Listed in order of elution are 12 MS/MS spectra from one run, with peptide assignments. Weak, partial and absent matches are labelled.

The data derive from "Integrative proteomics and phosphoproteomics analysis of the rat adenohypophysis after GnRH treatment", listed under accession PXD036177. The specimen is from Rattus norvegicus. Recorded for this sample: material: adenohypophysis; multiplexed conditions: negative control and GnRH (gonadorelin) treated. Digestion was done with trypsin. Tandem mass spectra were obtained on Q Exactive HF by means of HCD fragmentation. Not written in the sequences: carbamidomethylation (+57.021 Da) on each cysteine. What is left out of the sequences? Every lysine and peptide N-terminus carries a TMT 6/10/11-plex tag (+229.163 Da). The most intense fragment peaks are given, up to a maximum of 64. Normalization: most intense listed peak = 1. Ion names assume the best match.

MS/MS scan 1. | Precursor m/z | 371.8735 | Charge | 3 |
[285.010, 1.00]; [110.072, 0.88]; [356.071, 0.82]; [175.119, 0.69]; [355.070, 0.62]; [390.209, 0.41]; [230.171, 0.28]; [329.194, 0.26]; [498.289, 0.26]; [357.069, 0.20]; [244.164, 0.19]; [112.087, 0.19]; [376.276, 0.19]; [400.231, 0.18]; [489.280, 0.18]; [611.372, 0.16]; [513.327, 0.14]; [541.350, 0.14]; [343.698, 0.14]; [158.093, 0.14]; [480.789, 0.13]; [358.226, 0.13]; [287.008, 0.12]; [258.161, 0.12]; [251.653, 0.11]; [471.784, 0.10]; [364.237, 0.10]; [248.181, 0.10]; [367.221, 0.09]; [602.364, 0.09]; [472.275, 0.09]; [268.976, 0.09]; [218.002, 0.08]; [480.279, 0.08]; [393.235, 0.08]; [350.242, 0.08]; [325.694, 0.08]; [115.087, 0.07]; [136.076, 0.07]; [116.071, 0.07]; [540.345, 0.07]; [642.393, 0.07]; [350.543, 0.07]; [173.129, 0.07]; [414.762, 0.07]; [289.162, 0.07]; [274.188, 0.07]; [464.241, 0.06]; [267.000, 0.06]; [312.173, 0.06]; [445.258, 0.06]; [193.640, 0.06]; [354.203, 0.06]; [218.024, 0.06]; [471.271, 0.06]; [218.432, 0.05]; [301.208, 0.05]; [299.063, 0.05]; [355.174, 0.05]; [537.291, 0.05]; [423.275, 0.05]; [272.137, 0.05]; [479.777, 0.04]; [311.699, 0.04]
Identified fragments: 175.12: y1 +R | 329.19: y3 +PG | 400.23: y4 +A | 537.29: y5 +H | 325.69: y6(2+) +L | 464.24: b2 +SM[Oxidation] | 158.09: y1-NH3 | 513.33: b3-CH4SO | 350.54: precursor-CH4SO(3+) | 110.07: imm H | 112.09: imm R-NH3 | 230.17: whole tag
Match: SM[Oxidation]LHAPGR [80%] or something unlisted [20%]

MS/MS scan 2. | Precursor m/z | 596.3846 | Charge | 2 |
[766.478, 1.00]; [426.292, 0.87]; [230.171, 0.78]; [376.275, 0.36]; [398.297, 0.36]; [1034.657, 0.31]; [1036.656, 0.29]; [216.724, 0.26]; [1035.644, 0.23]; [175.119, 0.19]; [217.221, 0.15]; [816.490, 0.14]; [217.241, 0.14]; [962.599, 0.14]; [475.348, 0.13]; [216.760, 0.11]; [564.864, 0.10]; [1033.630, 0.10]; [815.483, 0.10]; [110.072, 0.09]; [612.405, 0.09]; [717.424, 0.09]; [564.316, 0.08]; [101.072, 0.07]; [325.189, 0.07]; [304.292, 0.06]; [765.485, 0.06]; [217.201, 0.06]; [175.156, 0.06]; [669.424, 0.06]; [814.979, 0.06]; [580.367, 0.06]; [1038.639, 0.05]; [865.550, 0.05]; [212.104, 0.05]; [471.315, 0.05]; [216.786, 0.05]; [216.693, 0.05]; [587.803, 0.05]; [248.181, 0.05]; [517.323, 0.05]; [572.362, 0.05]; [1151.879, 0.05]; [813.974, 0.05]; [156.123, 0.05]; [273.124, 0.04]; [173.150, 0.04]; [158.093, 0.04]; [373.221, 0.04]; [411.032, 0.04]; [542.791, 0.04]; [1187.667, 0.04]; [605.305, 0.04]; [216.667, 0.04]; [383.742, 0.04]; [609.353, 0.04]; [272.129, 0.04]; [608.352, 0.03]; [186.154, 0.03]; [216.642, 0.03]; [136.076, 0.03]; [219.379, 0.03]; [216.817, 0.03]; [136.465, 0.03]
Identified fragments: 376.28: y1 +K | 475.35: y2 +V | 612.41: y3 +H | 669.42: y4 +G | 766.48: y5 +P | 383.74: y5(2+) | 865.55: y6 +V | 426.29: b2 +PV | 580.37: b4 +PG | 717.42: b5 +H | 816.49: b6 +V | 398.30: a2 | 110.07: imm H | 230.17: whole tag
Match: PVPGHVK [99%]

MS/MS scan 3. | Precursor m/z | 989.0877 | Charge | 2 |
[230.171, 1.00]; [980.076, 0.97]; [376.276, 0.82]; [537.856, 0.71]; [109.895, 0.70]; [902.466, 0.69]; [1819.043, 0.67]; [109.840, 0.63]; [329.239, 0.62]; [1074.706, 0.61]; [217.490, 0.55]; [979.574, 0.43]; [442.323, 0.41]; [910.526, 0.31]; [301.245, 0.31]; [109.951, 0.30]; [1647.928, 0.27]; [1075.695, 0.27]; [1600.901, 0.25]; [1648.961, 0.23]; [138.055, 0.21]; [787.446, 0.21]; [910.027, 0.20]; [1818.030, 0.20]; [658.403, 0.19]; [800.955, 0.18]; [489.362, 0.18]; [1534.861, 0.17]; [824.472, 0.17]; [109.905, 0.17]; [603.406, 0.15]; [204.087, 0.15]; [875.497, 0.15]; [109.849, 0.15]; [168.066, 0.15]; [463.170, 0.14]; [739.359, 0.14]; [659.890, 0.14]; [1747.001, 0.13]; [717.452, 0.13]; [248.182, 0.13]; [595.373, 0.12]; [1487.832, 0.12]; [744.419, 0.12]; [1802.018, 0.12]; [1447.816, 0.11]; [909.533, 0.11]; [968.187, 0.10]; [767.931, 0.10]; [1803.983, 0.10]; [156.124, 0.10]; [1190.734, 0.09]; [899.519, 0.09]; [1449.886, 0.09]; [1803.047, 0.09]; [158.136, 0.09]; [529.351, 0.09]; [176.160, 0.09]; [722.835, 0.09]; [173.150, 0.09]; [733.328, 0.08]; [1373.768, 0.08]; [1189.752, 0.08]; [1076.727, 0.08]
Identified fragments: 376.28: y1 +K | 489.36: y2 +I | 603.41: y3 +N | 717.45: y4 +N | 1074.71: y5 +K | 537.86: y5(2+) | 1189.75: y6 +D | 595.37: y6(2+) | 659.89: y7(2+) +E | 1447.82: y8 +E | 1534.86: y9 +S | 767.93: y9(2+) | 1647.93: y10 +L | 824.47: y10(2+) | 329.24: b1 +V | 442.32: b2 +L | 529.35: b3 +S | 658.40: b4 +E | 787.45: b5 +E | 902.47: b6 +D | 1373.77: b8 +KN | 1487.83: b9 +N | 744.42: b9(2+) | 1600.90: b10 +I | 800.96: b10(2+) | 301.25: a1 | 979.57: precursor-H2O(2+) | 980.08: precursor-NH3(2+) | 230.17: whole tag
Match: VLSEEDKNNIK via the M+1 peak [99%]

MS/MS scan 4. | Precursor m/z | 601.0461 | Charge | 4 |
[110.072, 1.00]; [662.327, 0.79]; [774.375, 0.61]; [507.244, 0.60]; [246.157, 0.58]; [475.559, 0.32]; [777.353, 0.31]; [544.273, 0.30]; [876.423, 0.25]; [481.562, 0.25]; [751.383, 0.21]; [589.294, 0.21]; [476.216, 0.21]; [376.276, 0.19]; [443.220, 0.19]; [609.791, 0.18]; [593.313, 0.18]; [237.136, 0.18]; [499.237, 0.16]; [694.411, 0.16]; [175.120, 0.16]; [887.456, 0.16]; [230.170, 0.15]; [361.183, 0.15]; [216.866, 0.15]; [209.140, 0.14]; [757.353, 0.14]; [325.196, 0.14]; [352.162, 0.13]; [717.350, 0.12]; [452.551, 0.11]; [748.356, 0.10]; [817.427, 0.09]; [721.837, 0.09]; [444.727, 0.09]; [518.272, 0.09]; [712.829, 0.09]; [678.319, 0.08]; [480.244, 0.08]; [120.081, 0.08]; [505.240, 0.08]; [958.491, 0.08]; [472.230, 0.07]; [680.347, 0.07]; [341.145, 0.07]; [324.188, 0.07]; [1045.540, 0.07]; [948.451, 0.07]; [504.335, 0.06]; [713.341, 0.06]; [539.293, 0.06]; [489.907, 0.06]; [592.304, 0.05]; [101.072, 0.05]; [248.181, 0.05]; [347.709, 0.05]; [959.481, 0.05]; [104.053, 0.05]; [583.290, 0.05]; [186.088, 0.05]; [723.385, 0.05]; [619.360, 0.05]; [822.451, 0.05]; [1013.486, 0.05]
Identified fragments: 175.12: y1 +R | 246.16: y2 +A | 361.18: y3 +D | 476.22: y4 +D | 589.29: y5 +L | 717.35: y6 +Q | 774.38: y7 +G | 887.46: y8 +I | 958.49: y9 +A | 593.31: b3 +TFD | 680.35: b4 +S | 751.38: b5 +A | 444.73: b6(2+) +H | 959.48: b7 +A | 480.24: b7(2+) | 544.27: b8(2+) +Q | 609.79: b9(2+) +M | 678.32: b10(2+) +H | 452.55: b10(3+) | 721.84: b11(2+) +S | 481.56: b11(3+) | 757.35: b12(2+) +A | 505.24: b12(3+) | 583.29: y11-NH3(2+) | 712.83: b11-H2O(2+) | 748.36: b12-H2O(2+) | 723.39: a5 | 186.09: int(GQ) | 101.07: imm Q | 104.05: imm M | 110.07: imm H | 120.08: imm F | 230.17: whole tag
Match: TFDSAHAQMHSAIGQLDDAR via the M+1 peak [99%]

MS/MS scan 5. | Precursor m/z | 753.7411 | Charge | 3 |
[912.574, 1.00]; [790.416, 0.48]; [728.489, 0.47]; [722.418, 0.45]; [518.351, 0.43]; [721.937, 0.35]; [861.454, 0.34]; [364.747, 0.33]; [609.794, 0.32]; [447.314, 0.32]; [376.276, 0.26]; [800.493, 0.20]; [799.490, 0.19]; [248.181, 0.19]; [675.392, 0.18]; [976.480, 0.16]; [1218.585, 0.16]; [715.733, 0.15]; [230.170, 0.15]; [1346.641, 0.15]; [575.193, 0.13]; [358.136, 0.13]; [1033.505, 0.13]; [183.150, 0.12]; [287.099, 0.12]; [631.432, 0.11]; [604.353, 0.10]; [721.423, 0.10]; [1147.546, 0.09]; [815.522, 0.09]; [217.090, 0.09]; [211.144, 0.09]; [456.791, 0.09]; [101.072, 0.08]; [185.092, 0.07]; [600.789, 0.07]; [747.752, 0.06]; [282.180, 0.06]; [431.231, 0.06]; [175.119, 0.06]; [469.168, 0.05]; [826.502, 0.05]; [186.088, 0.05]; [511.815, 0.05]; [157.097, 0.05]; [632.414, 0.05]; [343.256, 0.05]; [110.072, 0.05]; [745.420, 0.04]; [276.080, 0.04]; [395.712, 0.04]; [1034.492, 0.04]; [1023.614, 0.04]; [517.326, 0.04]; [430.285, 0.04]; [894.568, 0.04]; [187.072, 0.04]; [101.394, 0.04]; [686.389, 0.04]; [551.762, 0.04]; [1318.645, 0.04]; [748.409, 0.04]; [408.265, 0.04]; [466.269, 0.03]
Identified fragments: 376.28: y1 +K | 447.31: y2 +A | 518.35: y3 +A | 631.43: y4 +L | 728.49: y5 +P | 364.75: y5(2+) | 815.52: y6 +S | 408.27: y6(2+) | 912.57: y7 +P | 456.79: y7(2+) | 343.26: b1 +L | 430.29: b2 +S | 604.35: b4 +SS | 675.39: b5 +A | 790.42: b6 +D | 861.45: b7 +A | 976.48: b8 +N[Deamidated] | 1033.51: b9 +G | 1147.55: b10 +N | 1218.59: b11 +A | 1346.64: b12 +Q | 894.57: y7-H2O | 1023.61: y8-NH3 | 511.82: y8-H2O(2+) | 1318.65: a12 | 157.10: int(PS-CO) | 183.15: int(PL-CO) | 185.09: int(PS) | 186.09: int(NA) | 187.07: int(AD) | 211.14: int(PL) | 282.18: int(PLA) | 287.10: int(N[Deamidated]GN) | 358.14: int(AN[Deamidated]GN) | 466.27: int(PSPLA) | 101.07: imm Q | 230.17: whole tag
Match: LSSSADAN[Deamidated]GNAQPSPLAAK via the M+1 peak [90%]

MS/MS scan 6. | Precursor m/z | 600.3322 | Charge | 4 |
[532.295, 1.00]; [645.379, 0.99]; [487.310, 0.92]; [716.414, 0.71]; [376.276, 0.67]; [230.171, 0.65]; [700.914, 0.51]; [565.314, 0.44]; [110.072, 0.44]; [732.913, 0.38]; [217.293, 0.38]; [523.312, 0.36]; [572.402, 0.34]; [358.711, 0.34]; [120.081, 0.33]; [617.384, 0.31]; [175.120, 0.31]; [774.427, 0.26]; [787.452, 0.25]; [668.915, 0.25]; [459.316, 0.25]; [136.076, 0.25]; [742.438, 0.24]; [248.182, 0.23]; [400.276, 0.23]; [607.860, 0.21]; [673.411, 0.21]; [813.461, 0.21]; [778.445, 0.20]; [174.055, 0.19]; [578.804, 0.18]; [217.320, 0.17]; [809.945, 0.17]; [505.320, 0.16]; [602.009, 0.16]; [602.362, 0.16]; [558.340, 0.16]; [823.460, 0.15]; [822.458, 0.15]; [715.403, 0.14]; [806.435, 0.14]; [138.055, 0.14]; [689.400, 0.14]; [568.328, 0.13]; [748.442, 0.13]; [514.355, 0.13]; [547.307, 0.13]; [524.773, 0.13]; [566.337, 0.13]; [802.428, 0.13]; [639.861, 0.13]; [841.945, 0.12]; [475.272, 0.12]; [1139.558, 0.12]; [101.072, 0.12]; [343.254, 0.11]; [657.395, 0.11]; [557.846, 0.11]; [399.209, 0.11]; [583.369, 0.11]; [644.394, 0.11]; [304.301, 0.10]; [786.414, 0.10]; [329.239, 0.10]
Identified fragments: 376.28: y1 +K | 639.86: y8(2+) | 689.40: y9(2+) +V | 732.91: y10(2+) +S | 806.44: y11(2+) +M[Oxidation] | 841.95: y12(2+) +A | 475.27: b3 +SGT | 532.30: b4 +G | 645.38: b5 +I | 716.41: b6 +A | 787.45: b7 +A | 748.44: y4-NH3 | 774.43: y11-CH4SO(2+) | 809.95: y12-CH4SO(2+) | 617.38: a5 | 230.17: whole tag
Match: SGTGIAAM[Oxidation]SVMRPELIM[Dioxidation]K [50%] or SGTGIAAMSVM[Dioxidation]RPELIM[Oxidation]K [25%] or SGTGIAAM[Oxidation]SVM[Dioxidation]RPELIMK [15%]
The doubt is over which residue is modified.

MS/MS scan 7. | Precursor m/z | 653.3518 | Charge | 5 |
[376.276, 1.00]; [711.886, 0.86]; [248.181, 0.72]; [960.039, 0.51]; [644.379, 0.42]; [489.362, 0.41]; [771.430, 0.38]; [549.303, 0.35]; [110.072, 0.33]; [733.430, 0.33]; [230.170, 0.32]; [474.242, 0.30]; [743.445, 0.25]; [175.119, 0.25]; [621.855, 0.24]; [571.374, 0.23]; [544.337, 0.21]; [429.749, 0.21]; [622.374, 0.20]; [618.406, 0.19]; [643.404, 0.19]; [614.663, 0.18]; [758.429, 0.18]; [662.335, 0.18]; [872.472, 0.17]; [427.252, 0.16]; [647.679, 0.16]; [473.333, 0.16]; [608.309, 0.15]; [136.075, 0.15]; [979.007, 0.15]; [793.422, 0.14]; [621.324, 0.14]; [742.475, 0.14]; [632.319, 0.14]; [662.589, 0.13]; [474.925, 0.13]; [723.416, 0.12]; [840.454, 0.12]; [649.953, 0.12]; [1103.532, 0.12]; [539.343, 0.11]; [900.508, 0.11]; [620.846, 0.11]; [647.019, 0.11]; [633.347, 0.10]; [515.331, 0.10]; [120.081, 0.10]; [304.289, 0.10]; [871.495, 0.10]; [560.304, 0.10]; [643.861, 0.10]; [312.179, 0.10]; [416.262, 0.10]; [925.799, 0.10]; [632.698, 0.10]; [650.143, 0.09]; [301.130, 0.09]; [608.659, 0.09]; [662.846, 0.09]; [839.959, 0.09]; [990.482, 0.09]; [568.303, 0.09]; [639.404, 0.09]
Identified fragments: 376.28: y1 +K | 544.34: b3 +SNL | 643.40: b4 +V | 758.43: b5 +D | 872.47: b6 +N | 900.51: y14-H2O(2+) | 136.08: imm Y | 230.17: whole tag
Match: SNLVDNTN[Deamidated]QVEVLQRDPSSPLYSVK via the M+1 peak [20%] or SNLVDNTNQVEVLQ[Deamidated]RDPSSPLYSVK via the M+1 peak [15%] or SNLVDNTNQVEVLQRDPSSPLYSVK via the M+2 peak [10%] or something unlisted [55%]
The 1 Da shift has two readings: isotope or deamidation.

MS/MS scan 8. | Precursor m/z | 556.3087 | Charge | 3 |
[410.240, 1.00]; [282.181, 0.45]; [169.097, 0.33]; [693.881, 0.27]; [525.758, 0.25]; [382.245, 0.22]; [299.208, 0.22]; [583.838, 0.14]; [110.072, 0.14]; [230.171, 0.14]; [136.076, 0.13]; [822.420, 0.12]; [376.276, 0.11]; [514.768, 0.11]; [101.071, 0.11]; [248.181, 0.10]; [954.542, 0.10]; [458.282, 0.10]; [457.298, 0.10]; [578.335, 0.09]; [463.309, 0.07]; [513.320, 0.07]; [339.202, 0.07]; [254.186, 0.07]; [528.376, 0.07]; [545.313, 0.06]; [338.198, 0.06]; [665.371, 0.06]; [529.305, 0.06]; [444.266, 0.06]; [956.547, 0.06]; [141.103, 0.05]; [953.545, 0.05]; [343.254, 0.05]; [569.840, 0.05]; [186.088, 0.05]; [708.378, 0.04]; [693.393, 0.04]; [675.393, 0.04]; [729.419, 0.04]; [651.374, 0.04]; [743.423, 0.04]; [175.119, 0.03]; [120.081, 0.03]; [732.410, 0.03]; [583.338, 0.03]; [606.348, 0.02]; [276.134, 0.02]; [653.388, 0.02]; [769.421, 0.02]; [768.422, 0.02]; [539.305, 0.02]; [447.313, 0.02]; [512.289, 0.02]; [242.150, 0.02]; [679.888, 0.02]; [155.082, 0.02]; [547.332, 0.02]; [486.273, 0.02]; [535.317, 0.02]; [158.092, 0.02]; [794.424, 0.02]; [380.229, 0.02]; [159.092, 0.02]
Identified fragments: nothing assigned
Match: no peptide assigned

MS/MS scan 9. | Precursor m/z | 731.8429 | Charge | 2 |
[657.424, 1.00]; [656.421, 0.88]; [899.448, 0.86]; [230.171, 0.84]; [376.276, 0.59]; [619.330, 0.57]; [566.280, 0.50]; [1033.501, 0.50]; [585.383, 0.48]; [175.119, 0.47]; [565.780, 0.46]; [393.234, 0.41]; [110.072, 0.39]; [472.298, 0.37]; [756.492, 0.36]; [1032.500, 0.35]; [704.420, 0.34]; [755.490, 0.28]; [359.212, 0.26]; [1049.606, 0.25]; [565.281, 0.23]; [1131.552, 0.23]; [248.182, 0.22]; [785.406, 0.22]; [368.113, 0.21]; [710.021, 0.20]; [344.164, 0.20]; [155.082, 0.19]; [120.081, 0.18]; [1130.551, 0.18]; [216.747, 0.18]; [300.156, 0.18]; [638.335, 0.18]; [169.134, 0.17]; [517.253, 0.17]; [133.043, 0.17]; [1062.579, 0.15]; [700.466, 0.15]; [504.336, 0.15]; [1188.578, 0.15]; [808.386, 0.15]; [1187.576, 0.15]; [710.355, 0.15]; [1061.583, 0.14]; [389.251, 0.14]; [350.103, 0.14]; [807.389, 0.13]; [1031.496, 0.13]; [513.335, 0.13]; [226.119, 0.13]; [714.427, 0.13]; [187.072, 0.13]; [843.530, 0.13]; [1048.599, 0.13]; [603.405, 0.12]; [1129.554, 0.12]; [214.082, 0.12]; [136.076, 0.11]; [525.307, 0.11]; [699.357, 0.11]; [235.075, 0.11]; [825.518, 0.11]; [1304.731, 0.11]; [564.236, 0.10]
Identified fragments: 368.11: y3 +M[Oxidation]SD | 564.24: y5 +PV | 638.34: b4 | 785.41: b5 +F | 899.45: b6 +N | 350.10: y3-H2O | 120.08: imm F | 136.08: imm Y | 230.17: whole tag
Match: AYSSFNPVM[Oxidation]SD [30%] or something unlisted [70%]

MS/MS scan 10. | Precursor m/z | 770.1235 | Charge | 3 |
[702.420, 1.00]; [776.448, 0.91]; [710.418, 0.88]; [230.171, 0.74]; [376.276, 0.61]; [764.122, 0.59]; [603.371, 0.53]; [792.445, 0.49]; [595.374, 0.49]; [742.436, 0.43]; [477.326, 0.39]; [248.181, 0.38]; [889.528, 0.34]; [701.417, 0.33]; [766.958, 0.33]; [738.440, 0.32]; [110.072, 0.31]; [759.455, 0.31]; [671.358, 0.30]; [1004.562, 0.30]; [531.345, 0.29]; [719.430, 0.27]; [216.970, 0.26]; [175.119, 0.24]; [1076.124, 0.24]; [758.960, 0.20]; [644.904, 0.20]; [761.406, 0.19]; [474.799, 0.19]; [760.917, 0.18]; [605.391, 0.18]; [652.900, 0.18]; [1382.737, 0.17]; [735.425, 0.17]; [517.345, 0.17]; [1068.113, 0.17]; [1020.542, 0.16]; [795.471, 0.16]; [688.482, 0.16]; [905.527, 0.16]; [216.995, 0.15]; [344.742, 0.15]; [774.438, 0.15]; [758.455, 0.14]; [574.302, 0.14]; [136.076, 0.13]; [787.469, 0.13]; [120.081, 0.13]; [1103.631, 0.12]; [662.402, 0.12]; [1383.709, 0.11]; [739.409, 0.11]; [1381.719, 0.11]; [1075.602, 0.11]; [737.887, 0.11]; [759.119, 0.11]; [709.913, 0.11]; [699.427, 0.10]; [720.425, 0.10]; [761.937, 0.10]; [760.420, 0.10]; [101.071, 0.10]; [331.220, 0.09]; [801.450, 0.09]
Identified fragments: nothing assigned
Match: unassigned

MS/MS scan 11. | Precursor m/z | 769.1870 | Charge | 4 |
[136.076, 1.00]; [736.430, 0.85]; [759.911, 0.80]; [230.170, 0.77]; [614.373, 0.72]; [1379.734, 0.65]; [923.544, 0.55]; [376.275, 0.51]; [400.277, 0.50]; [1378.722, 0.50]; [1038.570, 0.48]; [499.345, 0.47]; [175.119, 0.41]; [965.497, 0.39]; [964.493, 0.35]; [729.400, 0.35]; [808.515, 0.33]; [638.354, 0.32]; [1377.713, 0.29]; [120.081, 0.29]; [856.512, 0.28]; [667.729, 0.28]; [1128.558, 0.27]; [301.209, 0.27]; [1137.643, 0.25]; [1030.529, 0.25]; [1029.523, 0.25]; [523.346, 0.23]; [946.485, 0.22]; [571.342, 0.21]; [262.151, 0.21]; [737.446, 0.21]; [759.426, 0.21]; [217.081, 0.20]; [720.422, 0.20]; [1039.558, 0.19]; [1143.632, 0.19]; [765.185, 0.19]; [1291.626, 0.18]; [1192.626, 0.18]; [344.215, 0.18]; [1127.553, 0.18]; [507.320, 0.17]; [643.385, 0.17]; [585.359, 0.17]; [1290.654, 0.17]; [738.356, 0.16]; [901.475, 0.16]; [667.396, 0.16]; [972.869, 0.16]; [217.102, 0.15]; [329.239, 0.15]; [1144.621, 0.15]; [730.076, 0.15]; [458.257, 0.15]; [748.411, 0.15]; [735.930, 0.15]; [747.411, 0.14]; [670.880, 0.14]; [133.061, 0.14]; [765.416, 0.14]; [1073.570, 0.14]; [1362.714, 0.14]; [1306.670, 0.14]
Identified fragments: nothing assigned
Match: no reliable match

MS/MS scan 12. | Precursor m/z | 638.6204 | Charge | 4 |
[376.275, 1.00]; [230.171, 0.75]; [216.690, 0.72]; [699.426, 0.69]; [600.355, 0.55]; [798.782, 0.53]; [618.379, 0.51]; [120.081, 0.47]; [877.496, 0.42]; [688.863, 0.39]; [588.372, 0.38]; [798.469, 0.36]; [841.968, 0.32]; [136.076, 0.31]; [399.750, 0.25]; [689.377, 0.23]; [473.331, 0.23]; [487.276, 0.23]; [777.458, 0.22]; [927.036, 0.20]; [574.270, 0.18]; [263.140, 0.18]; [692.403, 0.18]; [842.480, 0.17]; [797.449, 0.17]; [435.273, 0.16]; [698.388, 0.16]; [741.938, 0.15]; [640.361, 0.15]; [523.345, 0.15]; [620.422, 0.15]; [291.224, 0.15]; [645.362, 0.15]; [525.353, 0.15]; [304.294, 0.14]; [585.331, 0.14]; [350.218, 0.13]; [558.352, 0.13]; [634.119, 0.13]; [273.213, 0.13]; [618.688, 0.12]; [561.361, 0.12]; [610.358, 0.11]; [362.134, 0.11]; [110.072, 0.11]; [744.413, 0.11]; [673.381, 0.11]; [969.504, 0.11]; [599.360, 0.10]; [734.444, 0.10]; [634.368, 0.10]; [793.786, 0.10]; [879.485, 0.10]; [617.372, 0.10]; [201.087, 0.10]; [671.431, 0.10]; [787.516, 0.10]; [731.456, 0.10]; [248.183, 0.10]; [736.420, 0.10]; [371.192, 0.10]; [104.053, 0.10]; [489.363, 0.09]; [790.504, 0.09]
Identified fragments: 376.28: y1 +K | 588.37: y6(2+) | 692.40: y8(2+) +AD[Cation:Na] | 741.94: y9(2+) +V | 777.46: y10(2+) +A | 841.97: y11(2+) +E | 877.50: y12(2+) +A | 585.33: y12(3+) | 927.04: y13(2+) +V | 736.42: y17(3+) | 487.28: b3 +DAA | 600.36: b4 +L | 699.43: b5 +V | 671.43: a5 | 634.12: precursor-H2O(4+) | 634.37: precursor-NH3(4+) | 371.19: int(VAEA) | 230.17: whole tag
Match: DAALVVAEAVADKAELEK with a sodium ion in place of a proton (+21.982 Da) (unlocalised) [90%]